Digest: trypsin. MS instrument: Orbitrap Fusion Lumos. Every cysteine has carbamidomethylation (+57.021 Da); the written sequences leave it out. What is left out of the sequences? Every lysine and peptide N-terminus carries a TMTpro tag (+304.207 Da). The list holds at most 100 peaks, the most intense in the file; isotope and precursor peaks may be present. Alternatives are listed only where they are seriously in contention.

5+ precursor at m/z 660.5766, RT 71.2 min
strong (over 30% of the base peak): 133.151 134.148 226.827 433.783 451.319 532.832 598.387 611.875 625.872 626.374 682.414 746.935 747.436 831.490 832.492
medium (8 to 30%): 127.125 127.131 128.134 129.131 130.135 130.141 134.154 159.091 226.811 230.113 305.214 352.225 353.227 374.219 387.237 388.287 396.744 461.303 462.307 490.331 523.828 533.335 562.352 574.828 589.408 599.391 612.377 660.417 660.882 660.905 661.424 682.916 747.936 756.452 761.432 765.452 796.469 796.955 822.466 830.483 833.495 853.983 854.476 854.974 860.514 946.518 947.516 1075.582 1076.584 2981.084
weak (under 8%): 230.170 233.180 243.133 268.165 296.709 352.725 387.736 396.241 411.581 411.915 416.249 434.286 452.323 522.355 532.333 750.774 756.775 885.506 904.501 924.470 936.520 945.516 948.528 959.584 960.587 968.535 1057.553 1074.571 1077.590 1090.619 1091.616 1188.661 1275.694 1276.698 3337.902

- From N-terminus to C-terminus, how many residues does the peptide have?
  The peptide is 18 residues long.

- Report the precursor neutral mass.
  The m/z less the proton mass (1.00728), all multiplied by 5, is 3297.847 Da.

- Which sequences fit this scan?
  EKPTWLEVDAGKM[Oxidation]EGTFK
Confidence: 0.99

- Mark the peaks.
  451.319 y(1) +K | 598.387 y(2) +F | 756.452 y(4) +GT | 885.506 y(5) +E | 761.432 y(8)^2 +GKM[Oxidation] | 796.955 y(9)^2 +A | 433.783 b(2)^2 +EK | 532.832 b(4)^2 +PT | 625.872 b(5)^2 +W | 682.414 b(6)^2 +L | 746.935 b(7)^2 +E | 796.469 b(8)^2 +V | 853.983 b(9)^2 +D | 968.535 y(6)-CH4SO | 523.828 b(4)-H2O^2 | 243.133 internal LE | 490.331 internal GK | 159.091 W immonium | 305.214 whole tag | 127.125 tag reporter | 127.131 tag reporter | 128.134 tag reporter | 129.131 tag reporter | 130.135 tag reporter | 130.141 tag reporter | 133.151 tag reporter | 134.148 tag reporter | 134.154 tag reporter | 434.286 b(2)^2 13C | 452.323 y(1) 13C | 533.335 b(4)^2 13C | 599.391 y(2) 13C | 626.374 b(5)^2 13C | 682.916 b(6)^2 13C | 747.436 b(7)^2 13C | 747.936 b(7)^2 13C2

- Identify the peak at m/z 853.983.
  It is b(9)^2 at m/z 853.983: the first 9 residues (EKPTWLEVD), charge 2+.